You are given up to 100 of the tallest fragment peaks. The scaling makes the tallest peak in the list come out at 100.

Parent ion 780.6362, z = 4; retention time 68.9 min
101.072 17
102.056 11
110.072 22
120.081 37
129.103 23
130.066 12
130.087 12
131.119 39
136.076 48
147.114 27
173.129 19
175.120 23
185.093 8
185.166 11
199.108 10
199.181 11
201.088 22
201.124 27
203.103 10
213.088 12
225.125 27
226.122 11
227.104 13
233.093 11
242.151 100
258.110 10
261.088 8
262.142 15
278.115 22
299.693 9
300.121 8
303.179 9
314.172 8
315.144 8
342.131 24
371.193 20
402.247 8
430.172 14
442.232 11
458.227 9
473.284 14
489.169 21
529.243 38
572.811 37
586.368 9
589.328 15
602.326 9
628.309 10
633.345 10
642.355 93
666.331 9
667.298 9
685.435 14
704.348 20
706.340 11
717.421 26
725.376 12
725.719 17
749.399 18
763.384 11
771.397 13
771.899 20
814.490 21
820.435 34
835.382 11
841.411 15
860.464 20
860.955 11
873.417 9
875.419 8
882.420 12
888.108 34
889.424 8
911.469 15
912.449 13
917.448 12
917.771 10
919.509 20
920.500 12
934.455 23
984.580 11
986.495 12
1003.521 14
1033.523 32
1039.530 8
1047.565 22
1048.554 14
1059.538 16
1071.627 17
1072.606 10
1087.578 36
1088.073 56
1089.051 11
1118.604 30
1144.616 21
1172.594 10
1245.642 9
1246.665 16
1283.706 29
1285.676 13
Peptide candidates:
1) LQESPEDM[+15.9949]PAGQTPHTVILFAHN[+0.9840]DLVDK (confidence 95%)
Modifications: oxidation on M8 and deamidation on N23 | Precursor mass error: +7.7 ppm | Matched intensity: 35% | Source protein: DNA replication licensing factor MCM4 (MCM4, P33991) | Protein's organism: Homo sapiens
Ions assigned: imm(Q) at 101.072, imm(E) at 102.056, imm(H) at 110.072, imm(F) at 120.081, y1-H2O at 129.103, y1-NH3 at 130.087, y1 at 147.114, b2-NH3 at 225.125, internal PAG at 226.122, b2 at 242.151, y2 at 262.142, internal PED at 342.131, b3 at 371.193, b4 at 458.227, internal PEDM[+15.9949] at 489.169, y5 at 589.328, b6-NH3 at 667.298, y6 at 704.348, y20+++ at 725.376, y7 at 841.411, y15++ at 860.464, y24+++ at 888.108, y8 at 912.449, y18++ at 1003.521, y20++ at 1087.578, y20++ iso1 at 1088.073, y10 at 1172.594, y11 at 1285.676

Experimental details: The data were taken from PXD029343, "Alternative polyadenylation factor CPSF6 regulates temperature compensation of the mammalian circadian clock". Sample species: Homo sapiens. Recorded for this sample: strain: U-2 OS; material: cells. For digestion, trypsin was used. Instrument: Q Exactive HF, HCD.